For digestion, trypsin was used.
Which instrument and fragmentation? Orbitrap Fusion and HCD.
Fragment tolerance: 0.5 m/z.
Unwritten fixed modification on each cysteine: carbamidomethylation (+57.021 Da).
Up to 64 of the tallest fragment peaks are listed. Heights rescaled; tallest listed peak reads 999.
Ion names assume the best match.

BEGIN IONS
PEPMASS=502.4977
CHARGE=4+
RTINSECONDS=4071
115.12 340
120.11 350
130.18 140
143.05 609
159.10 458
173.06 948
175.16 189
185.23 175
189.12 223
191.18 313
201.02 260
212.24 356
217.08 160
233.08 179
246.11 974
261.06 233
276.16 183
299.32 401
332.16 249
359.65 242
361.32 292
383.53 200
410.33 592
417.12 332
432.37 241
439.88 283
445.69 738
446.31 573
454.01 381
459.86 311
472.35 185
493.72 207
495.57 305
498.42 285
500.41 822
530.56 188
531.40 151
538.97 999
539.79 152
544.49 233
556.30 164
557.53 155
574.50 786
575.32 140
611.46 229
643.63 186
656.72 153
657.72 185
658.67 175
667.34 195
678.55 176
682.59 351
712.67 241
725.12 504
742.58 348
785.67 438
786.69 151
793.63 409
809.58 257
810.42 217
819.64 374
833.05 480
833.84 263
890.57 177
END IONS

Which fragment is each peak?
538.97 y10^2
246.11 y2
574.50 y11^2
445.69 y12^3
143.05 b2
410.33 y7^2
725.12 y13^2
833.05 y15^2
159.10 W immonium
819.64 y7
682.59 y6
115.12 a2
459.86 y8^2
495.57 y9^2
361.32 y3
611.46 y5
383.53 y11^3
667.34 y12^2
175.16 y1

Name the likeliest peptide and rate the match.
AASLSEDWASAVHALHDAR, 0.99

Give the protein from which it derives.
Aspartate aminotransferase family protein (KEC54_07270, A0AAX3WM74), residues 351 to 369 (other genes whose proteins hold it: 1).

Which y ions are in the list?
y1, y2, y3, y5, y6, y7, y8, y9, y10, y11, y12, y13 and y15.

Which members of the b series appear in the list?
b2.

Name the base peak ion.
Assignment for m/z 538.97: y10^2, i.e. the last 10 residues (SAVHALHDAR), charge 2+.